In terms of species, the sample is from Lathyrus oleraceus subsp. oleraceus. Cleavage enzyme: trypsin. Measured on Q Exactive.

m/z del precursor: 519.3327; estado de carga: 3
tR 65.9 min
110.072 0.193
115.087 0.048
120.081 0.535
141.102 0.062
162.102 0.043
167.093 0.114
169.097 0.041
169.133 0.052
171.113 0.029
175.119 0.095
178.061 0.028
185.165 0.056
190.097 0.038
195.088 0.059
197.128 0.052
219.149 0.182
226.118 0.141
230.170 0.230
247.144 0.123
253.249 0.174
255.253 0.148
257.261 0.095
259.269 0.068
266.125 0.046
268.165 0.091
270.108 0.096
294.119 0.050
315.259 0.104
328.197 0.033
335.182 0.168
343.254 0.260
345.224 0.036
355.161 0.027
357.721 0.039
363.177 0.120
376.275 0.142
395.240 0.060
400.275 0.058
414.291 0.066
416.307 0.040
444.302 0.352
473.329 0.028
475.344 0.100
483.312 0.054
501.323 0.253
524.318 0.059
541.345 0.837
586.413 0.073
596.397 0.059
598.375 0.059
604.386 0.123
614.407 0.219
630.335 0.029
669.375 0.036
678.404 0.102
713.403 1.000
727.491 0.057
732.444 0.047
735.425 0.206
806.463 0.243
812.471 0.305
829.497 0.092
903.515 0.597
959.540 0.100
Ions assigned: 230.170: intact tag | 315.259: a1 | 343.254: b1 | 355.161: internal PQE | 357.721: y4-H2O++ | 376.275: y1 | 414.291: b2 | 473.329: a3 | 475.344: y2 | 483.312: b3-H2O | 501.323: b3 | 586.413: a4 | 596.397: b4-H2O | 604.386: y3 | 614.407: b4 | 727.491: b5 | 732.444: y4 | 812.471: y5-NH3 | 829.497: y5
Top hit: [TMT6plex]-LASLIPQEVK[TMT6plex] (prob. 99%)
PTMs: a TMT 6/10/11-plex tag on the N-terminus and a TMT 6/10/11-plex tag on K10 | Calculated mass: 1554.9751 Da | Error: +0.8 ppm | Matched intensity: 25% | Cleavages seen: 9 of 9
Likely also present: [TMT6plex]-LTPGDVFVIPAGHPVAVR/4 at m/z 519.31, with 175.119: y1 | 345.224: y3 | 444.302: b2 | 541.345: y5 | 598.375: b4 | 678.404: y6 | 713.403: b5 | 735.425: y7 | 806.463: y8 | 903.515: y9 | 959.540: b7